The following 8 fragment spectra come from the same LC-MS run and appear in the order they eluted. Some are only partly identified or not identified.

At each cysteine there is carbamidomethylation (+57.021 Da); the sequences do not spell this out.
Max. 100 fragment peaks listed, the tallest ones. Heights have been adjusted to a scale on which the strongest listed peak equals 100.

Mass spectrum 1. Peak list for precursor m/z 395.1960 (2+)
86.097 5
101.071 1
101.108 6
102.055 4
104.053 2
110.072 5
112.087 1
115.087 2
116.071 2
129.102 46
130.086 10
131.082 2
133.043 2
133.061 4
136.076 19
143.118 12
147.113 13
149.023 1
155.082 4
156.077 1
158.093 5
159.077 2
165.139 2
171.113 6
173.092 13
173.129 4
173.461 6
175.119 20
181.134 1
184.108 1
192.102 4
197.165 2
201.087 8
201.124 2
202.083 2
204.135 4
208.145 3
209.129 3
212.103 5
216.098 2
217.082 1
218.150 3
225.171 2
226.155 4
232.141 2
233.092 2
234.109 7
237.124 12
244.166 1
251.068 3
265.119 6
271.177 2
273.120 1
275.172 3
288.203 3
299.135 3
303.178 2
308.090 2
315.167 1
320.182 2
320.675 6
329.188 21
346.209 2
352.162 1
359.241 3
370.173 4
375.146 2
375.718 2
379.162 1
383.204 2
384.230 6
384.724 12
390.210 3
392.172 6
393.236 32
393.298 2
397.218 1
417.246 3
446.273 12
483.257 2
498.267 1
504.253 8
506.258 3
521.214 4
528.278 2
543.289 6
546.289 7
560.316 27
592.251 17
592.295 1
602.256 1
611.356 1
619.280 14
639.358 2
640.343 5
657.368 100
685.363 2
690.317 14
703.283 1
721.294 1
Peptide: no peptide assigned

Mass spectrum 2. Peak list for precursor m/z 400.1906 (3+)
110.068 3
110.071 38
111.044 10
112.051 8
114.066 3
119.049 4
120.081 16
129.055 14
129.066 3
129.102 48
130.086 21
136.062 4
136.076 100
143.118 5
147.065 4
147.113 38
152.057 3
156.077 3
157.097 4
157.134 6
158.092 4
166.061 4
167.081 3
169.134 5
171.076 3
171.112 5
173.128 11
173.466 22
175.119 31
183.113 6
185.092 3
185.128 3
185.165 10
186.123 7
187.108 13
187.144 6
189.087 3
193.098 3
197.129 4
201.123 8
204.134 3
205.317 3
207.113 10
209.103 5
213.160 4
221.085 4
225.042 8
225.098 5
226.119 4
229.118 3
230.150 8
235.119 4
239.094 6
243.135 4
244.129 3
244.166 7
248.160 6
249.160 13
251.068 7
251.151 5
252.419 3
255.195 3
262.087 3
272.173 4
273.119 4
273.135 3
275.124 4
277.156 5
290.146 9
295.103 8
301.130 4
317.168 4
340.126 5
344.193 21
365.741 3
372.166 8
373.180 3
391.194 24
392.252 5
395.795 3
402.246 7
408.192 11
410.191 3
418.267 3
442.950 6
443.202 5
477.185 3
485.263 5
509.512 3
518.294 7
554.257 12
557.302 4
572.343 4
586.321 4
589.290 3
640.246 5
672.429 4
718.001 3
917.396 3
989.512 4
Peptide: no confident match

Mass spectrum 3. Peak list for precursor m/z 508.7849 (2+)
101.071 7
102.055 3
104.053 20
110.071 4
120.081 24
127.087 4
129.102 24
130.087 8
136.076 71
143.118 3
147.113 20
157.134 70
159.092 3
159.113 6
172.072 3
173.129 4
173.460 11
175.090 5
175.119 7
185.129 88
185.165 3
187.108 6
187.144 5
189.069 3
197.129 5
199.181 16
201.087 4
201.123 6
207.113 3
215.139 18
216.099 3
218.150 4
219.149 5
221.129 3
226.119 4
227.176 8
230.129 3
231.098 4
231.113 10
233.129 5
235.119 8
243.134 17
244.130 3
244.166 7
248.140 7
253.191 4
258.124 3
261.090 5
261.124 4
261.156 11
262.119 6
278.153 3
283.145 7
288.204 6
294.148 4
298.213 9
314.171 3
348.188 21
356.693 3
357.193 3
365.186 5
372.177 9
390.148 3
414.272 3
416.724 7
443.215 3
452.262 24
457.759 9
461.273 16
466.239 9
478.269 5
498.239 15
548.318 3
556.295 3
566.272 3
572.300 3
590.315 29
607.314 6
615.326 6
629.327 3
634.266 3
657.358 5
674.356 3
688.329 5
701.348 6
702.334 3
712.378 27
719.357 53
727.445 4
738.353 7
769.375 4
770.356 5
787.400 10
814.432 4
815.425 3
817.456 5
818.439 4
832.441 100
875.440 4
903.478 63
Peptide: no peptide assigned

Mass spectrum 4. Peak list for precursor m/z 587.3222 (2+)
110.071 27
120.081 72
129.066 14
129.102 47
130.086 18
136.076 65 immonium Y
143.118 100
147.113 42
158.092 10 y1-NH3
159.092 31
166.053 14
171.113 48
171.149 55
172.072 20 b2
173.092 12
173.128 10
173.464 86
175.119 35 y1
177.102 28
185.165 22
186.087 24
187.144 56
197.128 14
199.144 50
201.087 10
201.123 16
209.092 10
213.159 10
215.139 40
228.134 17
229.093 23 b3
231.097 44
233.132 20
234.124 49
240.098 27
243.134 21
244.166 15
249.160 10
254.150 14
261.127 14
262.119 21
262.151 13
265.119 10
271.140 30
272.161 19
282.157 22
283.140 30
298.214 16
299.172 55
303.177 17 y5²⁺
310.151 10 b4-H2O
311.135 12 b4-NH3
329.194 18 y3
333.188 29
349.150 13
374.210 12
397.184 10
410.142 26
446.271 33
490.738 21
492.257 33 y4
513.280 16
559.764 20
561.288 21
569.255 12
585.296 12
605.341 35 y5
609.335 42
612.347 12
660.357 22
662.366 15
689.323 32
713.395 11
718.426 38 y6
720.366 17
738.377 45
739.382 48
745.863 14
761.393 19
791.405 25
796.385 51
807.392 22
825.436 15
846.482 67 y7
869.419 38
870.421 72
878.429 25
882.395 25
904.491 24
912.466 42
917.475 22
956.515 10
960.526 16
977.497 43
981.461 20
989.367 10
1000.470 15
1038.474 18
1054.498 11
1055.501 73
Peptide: GNGVQIIYGPR (high, 90%)

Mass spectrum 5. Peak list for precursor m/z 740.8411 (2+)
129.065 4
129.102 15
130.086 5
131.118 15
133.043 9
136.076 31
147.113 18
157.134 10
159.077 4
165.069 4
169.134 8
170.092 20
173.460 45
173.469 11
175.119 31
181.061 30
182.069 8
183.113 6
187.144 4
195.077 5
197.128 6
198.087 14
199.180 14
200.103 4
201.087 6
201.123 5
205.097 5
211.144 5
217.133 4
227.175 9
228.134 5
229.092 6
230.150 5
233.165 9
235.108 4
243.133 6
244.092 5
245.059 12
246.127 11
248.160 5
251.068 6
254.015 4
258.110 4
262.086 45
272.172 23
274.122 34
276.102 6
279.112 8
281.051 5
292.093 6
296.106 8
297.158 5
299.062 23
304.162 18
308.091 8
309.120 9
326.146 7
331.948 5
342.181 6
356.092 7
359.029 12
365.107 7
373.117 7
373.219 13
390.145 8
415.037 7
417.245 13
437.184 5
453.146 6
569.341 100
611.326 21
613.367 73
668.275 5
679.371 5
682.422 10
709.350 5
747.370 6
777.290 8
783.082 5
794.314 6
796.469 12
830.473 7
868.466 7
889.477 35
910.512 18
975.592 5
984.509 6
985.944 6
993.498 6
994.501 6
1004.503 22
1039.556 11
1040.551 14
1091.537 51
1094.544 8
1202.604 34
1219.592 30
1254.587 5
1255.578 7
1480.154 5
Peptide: not identified

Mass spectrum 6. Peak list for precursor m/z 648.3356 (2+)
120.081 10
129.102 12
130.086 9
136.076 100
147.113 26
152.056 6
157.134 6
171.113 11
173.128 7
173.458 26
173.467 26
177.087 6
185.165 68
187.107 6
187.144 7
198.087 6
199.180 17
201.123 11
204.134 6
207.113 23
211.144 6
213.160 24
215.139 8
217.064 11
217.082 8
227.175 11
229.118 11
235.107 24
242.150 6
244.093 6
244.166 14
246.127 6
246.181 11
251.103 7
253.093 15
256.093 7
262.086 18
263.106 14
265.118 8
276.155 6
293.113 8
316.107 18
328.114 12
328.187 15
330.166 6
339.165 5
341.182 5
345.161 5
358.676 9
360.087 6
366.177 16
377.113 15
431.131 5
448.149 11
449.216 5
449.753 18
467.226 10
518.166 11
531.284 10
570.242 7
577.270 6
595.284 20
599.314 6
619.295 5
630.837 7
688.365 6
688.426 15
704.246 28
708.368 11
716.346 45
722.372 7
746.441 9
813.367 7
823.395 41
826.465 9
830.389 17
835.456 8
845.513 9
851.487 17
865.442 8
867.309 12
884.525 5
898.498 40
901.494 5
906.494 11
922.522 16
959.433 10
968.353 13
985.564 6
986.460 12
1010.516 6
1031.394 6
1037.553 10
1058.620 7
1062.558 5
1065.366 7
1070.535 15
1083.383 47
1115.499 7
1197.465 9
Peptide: not identified

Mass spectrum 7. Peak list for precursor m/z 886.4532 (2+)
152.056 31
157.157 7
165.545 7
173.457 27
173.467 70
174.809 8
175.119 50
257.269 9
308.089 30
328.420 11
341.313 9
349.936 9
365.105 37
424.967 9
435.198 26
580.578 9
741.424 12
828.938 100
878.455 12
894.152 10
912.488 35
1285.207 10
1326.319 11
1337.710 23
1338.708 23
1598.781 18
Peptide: no confident match

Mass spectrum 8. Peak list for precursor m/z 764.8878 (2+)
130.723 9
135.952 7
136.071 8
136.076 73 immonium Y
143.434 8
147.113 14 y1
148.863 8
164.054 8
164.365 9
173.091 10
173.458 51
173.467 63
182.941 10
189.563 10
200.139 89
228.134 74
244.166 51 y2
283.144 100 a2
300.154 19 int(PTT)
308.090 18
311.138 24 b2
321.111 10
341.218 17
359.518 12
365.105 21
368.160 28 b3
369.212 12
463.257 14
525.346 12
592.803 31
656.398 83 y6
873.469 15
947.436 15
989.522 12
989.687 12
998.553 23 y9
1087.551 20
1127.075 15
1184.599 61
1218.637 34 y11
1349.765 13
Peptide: FYGYDNIPTTLPK (high, 90%)

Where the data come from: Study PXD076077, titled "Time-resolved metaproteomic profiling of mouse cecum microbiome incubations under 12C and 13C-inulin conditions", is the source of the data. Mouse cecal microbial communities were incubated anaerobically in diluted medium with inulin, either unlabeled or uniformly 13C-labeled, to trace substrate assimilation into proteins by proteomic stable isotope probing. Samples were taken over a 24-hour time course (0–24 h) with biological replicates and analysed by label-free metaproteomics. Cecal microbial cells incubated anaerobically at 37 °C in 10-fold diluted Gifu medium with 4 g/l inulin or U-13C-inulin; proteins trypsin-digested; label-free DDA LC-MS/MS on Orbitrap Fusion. Digestion of the proteins employed trypsin. Acquisition: HCD on Orbitrap Fusion.